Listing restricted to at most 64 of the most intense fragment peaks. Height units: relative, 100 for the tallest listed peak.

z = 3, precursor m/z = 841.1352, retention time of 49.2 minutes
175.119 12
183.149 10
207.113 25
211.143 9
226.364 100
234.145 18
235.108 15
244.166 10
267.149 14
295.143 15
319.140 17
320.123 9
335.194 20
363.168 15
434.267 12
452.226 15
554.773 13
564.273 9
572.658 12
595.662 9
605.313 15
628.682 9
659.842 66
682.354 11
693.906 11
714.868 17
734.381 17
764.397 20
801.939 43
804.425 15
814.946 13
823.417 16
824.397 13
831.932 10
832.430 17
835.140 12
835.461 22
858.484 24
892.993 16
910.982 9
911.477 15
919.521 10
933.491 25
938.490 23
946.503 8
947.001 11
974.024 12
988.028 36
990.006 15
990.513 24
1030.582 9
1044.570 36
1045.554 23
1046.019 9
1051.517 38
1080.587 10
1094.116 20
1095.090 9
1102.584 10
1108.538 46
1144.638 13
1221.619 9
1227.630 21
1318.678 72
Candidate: RAPPVRPQNSLAVTDIC(+57.02)VIVTSK
Confidence in the match: highly likely
Could also be: none in contention
Chemical formula: C109H189N33O33S
Calculated monoisotopic mass: 2520.3846 Da
Precursor error: -0.3 ppm
Intensity explained: 24%
Backbone bonds with an ion: 8 of 22
Protein match: DENN domain-containing protein 4C (DENND4C, Q5VZ89)
Residues the ladder does not order: R1-V13, T14-D15, S22-K23
Peak labels:
y2: 234.145
y3: 335.194
y4: 434.267
y8: 919.521
b13^2+: 693.906
b15^2+: 801.939
b16^2+: 858.484
b17^2+: 938.490
b18^2+: 988.028
b19^2+: 1044.570
b20^2+: 1094.116
b21^2+: 1144.638
precursor-H2O^3+: 835.140
precursor-NH3^3+: 835.461
Likely also present: SFQPLGPGYGISQSSR [z=2] - y1 175.119, b2 235.108, b3 363.168, y5 564.273, y7 734.381, y10 1051.517, y11 1108.538, y12 1221.619, y13 1318.678

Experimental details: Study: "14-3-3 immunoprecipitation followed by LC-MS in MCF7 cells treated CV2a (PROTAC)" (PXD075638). In terms of species, the sample is from Homo sapiens. Sample conditions: strain: MCF7; material: cells; extract: pan-14-3-3 immunoprecipitation. Cleaved with trypsin. The fragmentation method was HCD, and the measurements were made on Orbitrap Exploris 480.